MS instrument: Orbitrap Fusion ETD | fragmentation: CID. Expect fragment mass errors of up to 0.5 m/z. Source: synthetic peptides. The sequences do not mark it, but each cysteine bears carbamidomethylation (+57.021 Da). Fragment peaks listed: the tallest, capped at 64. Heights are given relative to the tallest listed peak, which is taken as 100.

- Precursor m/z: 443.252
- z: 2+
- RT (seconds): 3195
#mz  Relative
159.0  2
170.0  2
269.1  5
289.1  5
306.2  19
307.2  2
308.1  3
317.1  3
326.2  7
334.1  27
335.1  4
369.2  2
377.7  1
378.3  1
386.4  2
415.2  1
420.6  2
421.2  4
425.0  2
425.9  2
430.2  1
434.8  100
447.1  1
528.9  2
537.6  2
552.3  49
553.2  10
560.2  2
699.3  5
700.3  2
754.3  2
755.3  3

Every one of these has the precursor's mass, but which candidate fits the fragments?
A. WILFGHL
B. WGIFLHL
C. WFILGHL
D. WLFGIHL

Option C. Matching the b and y ions to the spectrum gives 6 for A, 5 for B, 9 for C and 5 for D.

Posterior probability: 0.99
Fragment ions: 269.1 (y2); 306.2 (a2); 308.1 (y3-18); 317.1 (b2-17); 326.2 (y3); 334.1 (b2); 421.2 (y4-18); 552.3 (y5); 553.2 (y5 13C); 560.2 (b4); 699.3 (y6); 700.3 (y6 13C); 754.3 (b6)